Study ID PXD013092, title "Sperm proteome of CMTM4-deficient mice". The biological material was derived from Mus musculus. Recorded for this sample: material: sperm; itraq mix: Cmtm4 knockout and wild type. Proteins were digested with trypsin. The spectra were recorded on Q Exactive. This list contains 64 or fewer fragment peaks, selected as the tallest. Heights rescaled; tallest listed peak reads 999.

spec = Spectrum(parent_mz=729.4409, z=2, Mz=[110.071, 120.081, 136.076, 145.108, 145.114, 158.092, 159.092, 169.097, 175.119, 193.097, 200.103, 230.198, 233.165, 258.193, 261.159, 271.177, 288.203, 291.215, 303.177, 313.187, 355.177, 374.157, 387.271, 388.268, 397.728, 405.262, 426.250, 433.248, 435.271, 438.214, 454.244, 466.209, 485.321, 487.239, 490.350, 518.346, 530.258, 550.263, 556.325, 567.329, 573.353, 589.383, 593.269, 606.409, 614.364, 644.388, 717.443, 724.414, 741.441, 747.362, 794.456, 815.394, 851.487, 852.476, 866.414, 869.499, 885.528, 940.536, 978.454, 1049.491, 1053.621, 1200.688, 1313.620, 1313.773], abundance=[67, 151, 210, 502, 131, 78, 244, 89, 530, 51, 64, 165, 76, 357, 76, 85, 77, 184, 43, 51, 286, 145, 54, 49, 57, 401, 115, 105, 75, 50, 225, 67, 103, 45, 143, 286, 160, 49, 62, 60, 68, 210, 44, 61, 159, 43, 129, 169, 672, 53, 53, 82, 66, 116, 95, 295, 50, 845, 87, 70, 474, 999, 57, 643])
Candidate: [iTRAQ4plex]-IFIAQPAWVLR
Match confidence: 99%
Calculated monoisotopic mass: 1456.8676 Da | Mass error: -0.3 ppm | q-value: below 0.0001 | Taxon: Mus musculus | Observed mass: 1456.867 Da | Stretches of unproven order: none
Assigned peaks: 120.081 = Imm-F; 145.108 = cleaved tag; 158.092 = y1-NH3; 159.092 = Imm-W; 169.097 = int. PA; 175.119 = y1; 200.103 = int. AQ; 230.198 = a1; 233.165 = int. FI-CO; 258.193 = b1; 261.159 = int. FI; 271.177 = y2-NH3; 288.203 = y2; 313.187 = int. IAQ; 355.177 = int. PAW; 387.271 = y3; 405.262 = b2; 454.244 = int. PAWV; 490.350 = a3; 518.346 = b3; 556.325 = y4-NH3; 567.329 = int. PAWVL; 573.353 = y4; 589.383 = b4; 644.388 = y5; 717.443 = b5; 724.414 = y6-NH3; 741.441 = y6; 852.476 = y7-NH3; 869.499 = y7; 885.528 = b7; 940.536 = y8; 1053.621 = y9; 1200.688 = y10